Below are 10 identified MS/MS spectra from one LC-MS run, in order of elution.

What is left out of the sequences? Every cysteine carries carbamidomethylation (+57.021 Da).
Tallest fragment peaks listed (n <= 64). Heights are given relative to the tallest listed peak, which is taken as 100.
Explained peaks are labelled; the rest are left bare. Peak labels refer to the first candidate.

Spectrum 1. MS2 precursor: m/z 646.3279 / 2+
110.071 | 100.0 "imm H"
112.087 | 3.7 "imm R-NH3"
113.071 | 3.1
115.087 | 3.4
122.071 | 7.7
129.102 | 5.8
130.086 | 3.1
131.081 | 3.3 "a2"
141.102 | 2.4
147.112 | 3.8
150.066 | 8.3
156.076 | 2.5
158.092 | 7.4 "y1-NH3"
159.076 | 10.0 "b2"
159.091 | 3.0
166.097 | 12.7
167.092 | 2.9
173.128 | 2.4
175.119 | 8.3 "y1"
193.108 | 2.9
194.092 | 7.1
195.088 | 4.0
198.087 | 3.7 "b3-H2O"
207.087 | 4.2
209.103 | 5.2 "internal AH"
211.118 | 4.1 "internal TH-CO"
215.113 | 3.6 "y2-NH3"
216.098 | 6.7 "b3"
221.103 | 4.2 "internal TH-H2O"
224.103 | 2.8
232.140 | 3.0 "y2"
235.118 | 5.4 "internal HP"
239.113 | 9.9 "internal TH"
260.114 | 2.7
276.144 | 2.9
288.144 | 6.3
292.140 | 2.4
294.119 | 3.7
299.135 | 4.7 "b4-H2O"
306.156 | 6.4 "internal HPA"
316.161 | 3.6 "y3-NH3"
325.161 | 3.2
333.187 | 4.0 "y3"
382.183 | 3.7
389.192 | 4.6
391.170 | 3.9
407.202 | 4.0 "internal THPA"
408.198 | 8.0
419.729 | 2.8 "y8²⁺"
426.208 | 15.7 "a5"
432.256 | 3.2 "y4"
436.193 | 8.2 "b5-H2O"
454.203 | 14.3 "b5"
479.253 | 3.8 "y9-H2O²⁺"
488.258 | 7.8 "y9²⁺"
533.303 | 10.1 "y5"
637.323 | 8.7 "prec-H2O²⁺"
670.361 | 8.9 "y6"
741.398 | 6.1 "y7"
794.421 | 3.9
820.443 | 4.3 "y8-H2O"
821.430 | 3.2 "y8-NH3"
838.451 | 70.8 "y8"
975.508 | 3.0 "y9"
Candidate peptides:
1. TGGTHPAHTVTGR - 99%

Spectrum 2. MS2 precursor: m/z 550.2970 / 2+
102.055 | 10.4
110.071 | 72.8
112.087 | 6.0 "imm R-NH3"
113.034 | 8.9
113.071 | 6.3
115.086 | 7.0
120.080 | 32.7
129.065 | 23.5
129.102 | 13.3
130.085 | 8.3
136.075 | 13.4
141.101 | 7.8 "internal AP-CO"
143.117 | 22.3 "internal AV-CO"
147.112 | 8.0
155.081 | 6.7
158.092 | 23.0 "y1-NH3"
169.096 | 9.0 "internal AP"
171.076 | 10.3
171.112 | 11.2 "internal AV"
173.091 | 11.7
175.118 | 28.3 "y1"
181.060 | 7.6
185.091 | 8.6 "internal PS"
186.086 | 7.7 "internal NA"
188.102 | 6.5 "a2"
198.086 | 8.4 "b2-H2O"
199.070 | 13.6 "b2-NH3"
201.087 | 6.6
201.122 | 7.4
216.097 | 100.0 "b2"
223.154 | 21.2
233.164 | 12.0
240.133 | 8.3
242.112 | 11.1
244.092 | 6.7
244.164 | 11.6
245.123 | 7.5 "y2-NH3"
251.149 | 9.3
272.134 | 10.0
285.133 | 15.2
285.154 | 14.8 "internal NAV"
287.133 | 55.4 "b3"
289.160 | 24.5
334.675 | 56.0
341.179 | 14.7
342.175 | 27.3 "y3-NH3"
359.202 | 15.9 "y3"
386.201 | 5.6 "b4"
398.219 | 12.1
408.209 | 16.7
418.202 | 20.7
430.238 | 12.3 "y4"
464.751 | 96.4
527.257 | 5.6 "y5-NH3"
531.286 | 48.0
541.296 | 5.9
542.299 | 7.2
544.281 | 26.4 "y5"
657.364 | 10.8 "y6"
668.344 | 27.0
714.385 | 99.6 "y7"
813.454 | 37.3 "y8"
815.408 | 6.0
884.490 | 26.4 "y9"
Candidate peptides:
1. TNAVGINAPSR - 99%

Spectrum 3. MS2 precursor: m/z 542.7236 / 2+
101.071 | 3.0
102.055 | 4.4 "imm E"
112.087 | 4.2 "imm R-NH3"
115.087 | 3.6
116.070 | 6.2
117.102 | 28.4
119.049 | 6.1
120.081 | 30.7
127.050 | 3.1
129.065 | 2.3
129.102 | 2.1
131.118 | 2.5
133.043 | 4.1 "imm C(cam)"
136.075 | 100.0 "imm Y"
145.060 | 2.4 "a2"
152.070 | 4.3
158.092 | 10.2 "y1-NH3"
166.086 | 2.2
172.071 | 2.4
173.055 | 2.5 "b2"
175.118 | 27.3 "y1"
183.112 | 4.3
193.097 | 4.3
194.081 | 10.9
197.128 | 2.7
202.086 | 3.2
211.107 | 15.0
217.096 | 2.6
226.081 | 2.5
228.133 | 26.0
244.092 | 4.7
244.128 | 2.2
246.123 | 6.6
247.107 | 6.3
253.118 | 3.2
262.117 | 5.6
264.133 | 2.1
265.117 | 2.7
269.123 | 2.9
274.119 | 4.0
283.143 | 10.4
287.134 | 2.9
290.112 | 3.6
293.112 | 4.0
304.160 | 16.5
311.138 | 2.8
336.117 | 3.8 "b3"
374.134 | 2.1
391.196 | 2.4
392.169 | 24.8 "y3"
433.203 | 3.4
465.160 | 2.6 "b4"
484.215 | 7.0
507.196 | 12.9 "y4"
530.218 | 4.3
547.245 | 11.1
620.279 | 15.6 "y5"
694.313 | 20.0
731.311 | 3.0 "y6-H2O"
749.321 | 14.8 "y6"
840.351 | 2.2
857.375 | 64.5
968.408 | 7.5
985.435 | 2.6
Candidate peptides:
1. DGYELDGCR - 99%
Apparently also in the isolation window: VQYFNEER, 2+, precursor 542.76. Ions: 228.133 (b2), 304.160 (y2), 391.196 (b3), 433.203 (y3), 547.245 (y4), 694.313 (y5), 857.375 (y6), 985.435 (y7)

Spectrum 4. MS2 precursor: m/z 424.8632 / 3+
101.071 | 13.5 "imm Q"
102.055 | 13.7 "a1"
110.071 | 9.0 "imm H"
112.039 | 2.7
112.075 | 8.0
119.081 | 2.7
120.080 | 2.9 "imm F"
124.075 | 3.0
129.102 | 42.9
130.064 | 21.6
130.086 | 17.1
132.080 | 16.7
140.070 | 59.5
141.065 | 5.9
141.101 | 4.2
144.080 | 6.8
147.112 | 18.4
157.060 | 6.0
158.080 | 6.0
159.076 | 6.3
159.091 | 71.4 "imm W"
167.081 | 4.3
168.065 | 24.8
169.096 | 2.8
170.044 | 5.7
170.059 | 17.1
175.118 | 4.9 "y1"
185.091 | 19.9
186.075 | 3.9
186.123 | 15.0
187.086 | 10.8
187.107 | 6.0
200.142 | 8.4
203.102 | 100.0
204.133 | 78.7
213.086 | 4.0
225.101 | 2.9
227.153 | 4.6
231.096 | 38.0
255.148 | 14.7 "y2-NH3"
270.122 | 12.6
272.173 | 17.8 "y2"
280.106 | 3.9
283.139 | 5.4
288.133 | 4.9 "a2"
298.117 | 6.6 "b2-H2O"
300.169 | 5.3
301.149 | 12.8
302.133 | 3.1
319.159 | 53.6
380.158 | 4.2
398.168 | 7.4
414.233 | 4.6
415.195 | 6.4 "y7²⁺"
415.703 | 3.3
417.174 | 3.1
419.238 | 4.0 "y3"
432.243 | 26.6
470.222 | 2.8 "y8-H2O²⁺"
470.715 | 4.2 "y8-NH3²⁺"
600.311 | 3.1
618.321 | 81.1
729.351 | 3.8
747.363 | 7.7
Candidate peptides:
1. EWQESGHFPR - 90%

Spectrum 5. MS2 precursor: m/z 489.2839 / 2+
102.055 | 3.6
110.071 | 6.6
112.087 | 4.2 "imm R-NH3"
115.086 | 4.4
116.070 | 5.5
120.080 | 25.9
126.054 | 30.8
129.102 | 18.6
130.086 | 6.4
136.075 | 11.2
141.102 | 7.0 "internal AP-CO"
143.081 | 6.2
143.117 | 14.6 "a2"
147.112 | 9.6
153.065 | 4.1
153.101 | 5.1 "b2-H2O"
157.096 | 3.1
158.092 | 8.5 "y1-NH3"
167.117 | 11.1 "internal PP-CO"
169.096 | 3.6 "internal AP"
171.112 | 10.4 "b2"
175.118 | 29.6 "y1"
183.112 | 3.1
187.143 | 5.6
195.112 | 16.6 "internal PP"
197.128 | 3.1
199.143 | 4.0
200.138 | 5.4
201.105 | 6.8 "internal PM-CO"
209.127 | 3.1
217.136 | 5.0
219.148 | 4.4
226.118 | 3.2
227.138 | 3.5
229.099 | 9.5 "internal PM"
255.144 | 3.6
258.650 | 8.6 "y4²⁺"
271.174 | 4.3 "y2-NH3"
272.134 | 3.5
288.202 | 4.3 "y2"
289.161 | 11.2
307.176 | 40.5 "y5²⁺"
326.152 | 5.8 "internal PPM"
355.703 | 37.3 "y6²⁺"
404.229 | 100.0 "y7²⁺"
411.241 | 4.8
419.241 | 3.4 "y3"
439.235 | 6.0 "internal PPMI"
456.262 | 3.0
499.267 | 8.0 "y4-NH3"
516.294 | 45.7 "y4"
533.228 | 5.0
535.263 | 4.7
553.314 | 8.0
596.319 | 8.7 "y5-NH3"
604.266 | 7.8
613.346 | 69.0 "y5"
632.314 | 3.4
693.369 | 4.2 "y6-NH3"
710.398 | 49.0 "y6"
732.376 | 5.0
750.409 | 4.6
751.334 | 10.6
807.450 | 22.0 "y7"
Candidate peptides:
1. VAPPPPMIR - 99%

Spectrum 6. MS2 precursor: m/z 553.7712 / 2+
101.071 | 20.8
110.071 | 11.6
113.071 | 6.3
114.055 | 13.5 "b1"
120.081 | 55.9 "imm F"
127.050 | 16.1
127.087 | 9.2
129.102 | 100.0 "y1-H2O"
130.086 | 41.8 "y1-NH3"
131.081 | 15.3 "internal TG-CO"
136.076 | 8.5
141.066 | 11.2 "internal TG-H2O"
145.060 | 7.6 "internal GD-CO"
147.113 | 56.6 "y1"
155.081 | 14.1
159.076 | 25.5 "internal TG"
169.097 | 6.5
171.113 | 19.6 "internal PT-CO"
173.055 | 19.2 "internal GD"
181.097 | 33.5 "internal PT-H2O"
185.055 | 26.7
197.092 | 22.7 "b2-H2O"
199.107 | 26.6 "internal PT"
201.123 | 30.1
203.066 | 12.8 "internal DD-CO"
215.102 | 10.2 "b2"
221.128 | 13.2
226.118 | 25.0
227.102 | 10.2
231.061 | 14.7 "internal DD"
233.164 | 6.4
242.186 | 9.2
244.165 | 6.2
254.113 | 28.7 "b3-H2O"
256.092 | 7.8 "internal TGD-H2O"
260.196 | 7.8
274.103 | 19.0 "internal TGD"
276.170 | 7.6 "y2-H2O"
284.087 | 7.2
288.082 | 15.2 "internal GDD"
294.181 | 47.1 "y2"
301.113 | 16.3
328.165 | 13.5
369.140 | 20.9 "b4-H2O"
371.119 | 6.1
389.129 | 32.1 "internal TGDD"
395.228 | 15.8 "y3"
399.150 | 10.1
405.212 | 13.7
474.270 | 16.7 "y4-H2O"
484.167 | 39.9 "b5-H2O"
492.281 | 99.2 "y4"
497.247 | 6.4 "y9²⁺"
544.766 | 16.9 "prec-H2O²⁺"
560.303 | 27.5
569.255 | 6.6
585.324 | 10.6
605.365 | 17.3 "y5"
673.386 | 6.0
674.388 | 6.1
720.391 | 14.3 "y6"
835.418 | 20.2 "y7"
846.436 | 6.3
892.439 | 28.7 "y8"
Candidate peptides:
1. [+42.0106]-ATGDDIPTFK - 99%

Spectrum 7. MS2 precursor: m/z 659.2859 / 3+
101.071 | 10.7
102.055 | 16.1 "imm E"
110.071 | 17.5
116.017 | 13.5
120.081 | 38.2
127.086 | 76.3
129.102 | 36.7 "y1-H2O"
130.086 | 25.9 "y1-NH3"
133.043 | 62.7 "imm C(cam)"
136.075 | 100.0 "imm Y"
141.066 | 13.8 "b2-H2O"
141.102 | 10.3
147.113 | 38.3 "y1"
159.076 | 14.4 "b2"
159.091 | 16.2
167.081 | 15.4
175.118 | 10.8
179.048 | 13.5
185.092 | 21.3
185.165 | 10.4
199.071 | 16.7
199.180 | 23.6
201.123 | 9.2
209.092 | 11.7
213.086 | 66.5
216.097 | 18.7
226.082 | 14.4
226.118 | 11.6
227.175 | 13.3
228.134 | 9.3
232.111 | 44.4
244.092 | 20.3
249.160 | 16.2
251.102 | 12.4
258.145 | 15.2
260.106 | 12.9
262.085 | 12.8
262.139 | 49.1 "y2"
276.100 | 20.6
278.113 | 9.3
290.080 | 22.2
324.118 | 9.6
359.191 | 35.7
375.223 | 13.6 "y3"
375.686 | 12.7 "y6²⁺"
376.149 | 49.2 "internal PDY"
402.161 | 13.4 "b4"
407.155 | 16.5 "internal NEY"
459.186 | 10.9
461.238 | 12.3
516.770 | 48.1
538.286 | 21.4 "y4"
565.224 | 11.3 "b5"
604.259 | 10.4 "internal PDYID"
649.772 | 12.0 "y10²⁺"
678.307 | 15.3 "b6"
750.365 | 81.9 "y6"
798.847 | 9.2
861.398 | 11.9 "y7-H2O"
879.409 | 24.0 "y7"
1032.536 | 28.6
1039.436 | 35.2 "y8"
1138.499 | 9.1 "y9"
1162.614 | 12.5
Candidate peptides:
1. GTNEYICVCEPDYIDK - 99%

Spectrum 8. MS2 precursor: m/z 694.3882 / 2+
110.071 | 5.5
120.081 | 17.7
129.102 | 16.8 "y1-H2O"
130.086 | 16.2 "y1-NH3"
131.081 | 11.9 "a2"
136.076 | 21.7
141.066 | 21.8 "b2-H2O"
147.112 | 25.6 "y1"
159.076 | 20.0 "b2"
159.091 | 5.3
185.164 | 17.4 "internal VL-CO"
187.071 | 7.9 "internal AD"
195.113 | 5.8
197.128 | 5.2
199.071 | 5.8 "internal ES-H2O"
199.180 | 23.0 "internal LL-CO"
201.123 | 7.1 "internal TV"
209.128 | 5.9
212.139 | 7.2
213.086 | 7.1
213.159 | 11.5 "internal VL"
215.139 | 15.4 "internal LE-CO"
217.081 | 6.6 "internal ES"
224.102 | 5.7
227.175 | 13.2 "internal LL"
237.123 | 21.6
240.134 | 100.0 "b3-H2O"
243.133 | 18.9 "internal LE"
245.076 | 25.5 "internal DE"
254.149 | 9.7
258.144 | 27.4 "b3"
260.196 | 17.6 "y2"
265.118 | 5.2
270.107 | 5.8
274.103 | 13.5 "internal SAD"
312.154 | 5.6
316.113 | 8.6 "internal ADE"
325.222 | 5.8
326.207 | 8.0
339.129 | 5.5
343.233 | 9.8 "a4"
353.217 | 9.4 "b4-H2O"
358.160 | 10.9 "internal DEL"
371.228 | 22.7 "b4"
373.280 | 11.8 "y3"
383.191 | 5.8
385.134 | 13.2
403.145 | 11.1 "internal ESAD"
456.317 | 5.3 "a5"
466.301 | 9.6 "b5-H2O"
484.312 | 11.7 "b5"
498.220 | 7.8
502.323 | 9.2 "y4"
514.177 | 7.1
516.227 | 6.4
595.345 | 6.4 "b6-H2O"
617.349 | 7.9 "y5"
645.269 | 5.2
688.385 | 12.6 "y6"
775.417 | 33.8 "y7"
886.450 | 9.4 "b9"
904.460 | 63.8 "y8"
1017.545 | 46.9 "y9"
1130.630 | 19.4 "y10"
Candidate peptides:
1. GTVLLESADELLK - 99%

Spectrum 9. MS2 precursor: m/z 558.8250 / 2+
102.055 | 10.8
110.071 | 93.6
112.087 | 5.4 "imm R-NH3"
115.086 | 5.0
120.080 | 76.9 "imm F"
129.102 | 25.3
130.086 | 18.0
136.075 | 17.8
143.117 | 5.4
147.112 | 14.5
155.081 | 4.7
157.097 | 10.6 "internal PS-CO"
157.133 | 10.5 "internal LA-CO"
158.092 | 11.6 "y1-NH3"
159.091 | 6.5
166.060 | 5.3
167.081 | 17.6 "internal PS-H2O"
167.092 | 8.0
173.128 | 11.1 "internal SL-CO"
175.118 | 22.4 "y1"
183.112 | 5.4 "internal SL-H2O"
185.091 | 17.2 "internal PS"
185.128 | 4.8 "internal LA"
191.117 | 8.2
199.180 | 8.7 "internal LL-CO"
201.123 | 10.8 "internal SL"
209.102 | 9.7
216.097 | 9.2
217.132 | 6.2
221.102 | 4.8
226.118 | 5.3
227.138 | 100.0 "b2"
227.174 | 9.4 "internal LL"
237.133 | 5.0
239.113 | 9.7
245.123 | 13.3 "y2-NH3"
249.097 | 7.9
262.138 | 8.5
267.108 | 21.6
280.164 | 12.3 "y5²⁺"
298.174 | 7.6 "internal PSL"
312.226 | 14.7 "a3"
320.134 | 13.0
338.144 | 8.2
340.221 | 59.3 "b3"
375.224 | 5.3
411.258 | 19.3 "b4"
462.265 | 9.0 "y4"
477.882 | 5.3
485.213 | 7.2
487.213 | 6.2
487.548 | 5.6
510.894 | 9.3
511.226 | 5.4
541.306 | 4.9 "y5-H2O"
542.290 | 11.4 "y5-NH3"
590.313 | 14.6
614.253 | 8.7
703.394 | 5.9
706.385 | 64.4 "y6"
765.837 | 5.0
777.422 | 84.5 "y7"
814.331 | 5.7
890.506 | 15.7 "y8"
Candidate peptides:
1. [+42.0106]-ALLAFPSLSR - 99%

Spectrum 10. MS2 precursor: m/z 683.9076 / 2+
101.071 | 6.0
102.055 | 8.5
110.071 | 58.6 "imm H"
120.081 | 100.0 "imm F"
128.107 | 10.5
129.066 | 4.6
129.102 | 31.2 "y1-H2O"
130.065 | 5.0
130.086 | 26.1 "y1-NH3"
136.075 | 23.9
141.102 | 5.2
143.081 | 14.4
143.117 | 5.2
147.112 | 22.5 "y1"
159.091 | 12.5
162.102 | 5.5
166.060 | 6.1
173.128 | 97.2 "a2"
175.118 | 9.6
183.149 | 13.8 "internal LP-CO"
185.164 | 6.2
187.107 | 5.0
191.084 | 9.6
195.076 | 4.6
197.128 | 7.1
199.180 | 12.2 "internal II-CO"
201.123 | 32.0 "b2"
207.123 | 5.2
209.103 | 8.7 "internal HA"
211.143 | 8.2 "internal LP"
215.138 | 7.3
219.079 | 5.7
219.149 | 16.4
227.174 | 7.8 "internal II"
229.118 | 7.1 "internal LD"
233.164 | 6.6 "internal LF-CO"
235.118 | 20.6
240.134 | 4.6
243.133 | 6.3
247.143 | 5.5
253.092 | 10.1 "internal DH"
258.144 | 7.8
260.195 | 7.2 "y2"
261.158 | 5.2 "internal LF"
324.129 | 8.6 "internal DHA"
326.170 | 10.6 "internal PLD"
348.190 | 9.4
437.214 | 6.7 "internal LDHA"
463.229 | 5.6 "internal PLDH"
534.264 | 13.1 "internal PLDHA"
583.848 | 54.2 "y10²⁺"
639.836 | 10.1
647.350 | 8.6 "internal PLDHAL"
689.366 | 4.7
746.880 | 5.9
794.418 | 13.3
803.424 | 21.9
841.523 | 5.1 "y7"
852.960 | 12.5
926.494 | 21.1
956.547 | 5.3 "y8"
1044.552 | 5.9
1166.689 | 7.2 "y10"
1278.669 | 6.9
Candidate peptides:
1. SLPLDHALFIIK - 90%

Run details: This sample is of Brugia malayi origin. Experimental condition: material: microfilariae; time: microfilariae; treatment: PNGase F deglycosylation in 18O water; extract: total tryptic peptides (no enrichment). The digest was prepared with trypsin. Instrument = Q Exactive; fragmentation = HCD.